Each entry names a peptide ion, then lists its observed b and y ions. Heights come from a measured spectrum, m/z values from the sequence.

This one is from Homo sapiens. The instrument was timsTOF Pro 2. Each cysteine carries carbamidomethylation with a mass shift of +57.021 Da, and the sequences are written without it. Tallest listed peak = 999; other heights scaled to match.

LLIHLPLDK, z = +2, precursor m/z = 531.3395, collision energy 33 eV
262.140 693 y2
375.224 419 y3
472.277 702 y4
477.318 940 b4
585.361 544 y5
590.402 450 b5
687.455 468 b6
722.420 999 y6
835.504 405 y7
915.566 324 b8
948.588 373 y8

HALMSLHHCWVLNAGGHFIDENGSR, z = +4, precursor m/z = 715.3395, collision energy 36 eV
322.187 218 b3
433.215 452 y4
537.752 338 y9++
540.260 231 b5
544.250 534 b9++
562.258 364 y5
566.263 272 y10++
594.773 370 y11++
637.289 234 b10++
653.344 326 b6
677.285 218 y6
686.824 449 b11++
687.313 999 y13++
743.855 313 y14++
790.369 563 y7
790.403 85 b7
793.390 379 y15++
800.387 218 b13++
864.417 259 b15++
886.429 322 y16++
892.927 300 b16++
927.462 79 b8
937.437 348 y8
961.457 376 b17++
966.445 168 y17++
1034.991 259 b18++
1188.539 243 y11
1270.589 196 b22++
1373.619 449 y13

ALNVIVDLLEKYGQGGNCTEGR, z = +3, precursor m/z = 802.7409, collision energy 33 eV
299.171 309 b3
398.240 593 b4
511.324 374 b5
807.448 295 b15++
948.449 999 y17++
978.406 397 y9
1004.991 577 y18++
1054.526 302 y19++
1111.547 187 y20++
1198.491 165 y11

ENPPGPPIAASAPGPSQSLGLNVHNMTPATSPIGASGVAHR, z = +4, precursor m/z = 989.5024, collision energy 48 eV
482.770 547 y10++
526.286 647 y11++
539.305 736 y5
626.337 468 y6
697.374 526 y7
754.395 421 y8
867.480 615 y9
873.446 431 b9
944.484 631 b10
964.532 999 y10
1031.516 436 b11
1301.661 347 y26++
1421.750 147 y15

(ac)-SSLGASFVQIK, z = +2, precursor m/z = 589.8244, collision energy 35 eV
330.166 735 b3
387.187 511 b4
388.255 758 y3
458.225 528 b5
487.324 637 y4
545.257 729 b6
634.392 465 y5
721.424 264 y6
791.393 562 b8
792.461 408 y7
849.483 999 y8
962.567 454 y9
1049.599 735 y10

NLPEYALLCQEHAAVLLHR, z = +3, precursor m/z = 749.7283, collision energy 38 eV
425.262 568 y3
454.230 917 b4
458.777 322 y8++
538.346 448 y4
617.293 600 b5
667.343 633 y11++
688.330 382 b6
708.452 999 y6
723.885 590 y12++
779.489 322 y7
780.427 453 y13++
815.946 540 y14++
897.478 677 y15++
916.548 246 y8
961.999 311 y16++
1010.525 792 y17++
1173.649 279 y10

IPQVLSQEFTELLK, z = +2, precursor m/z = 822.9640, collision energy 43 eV
339.203 363 b3
373.281 482 y3
438.271 975 b4
551.355 606 b5
603.371 434 y5
750.440 357 y6
766.446 166 b7
879.482 380 y7
895.488 434 b8
1007.541 505 y8
1042.557 375 b9
1094.573 327 y9
1143.604 464 b10
1207.657 541 y10
1272.647 422 b11
1306.725 589 y11
1385.731 999 b12
1434.784 351 y12